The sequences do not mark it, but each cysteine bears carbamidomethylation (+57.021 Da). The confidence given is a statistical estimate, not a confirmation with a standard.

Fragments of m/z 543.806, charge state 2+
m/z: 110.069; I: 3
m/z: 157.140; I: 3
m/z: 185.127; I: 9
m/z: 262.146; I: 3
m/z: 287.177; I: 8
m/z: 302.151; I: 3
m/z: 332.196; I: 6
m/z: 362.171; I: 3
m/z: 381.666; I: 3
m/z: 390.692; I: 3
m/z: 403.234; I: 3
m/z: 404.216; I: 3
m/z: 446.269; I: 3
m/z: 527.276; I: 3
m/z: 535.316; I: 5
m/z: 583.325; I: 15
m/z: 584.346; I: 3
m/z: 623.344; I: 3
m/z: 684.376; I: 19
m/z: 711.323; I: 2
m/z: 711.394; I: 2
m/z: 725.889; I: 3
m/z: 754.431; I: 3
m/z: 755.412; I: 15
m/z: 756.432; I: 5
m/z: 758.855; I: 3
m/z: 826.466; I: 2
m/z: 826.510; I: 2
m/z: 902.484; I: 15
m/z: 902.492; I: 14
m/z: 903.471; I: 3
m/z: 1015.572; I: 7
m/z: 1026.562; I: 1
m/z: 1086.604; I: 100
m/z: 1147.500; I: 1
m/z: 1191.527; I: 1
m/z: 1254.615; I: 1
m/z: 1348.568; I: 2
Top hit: ALFATHLASR (prob. 99%)
Formula: C49H79N15O13
Theoretical neutral mass: 1085.5982 Da
Intensity explained: 70%
Bond coverage: 8 of 9
Measured neutral mass: 1085.597 Da
Residues the ladder does not order: S9-R10
Identified fragments:
m/z: 110.069; I: 3; label: H immonium
m/z: 157.140; I: 3; label: ?
m/z: 185.127; I: 9; label: b2
m/z: 262.146; I: 3; label: y2
m/z: 287.177; I: 8; label: ?
m/z: 302.151; I: 3; label: ?
m/z: 332.196; I: 6; label: b3
m/z: 362.171; I: 3; label: ?
m/z: 381.666; I: 3; label: ?
m/z: 390.692; I: 3; label: ?
m/z: 403.234; I: 3; label: b4
m/z: 404.216; I: 3; label: ?
m/z: 446.269; I: 3; label: y4
m/z: 527.276; I: 3; label: ?
m/z: 535.316; I: 5; label: ?
m/z: 583.325; I: 15; label: y5
m/z: 584.346; I: 3; label: ?
m/z: 623.344; I: 3; label: ?
m/z: 684.376; I: 19; label: y6
m/z: 711.323; I: 2; label: ?
m/z: 711.394; I: 2; label: ?
m/z: 725.889; I: 3; label: ?
m/z: 754.431; I: 3; label: b7
m/z: 755.412; I: 15; label: y7
m/z: 756.432; I: 5; label: ?
m/z: 758.855; I: 3; label: ?
m/z: 826.466; I: 2; label: ?
m/z: 826.510; I: 2; label: ?
m/z: 902.484; I: 15; label: y8
m/z: 902.492; I: 14; label: ?
m/z: 903.471; I: 3; label: ?
m/z: 1015.572; I: 7; label: y9
m/z: 1026.562; I: 1; label: ?
m/z: 1086.604; I: 100; label: prec
m/z: 1147.500; I: 1; label: ?
m/z: 1191.527; I: 1; label: ?
m/z: 1254.615; I: 1; label: ?
m/z: 1348.568; I: 2; label: ?

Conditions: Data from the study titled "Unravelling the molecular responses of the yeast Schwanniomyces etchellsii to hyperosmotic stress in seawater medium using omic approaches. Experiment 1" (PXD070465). The proteins were cleaved with trypsin. MS/MS acquired on TripleTOF 6600+.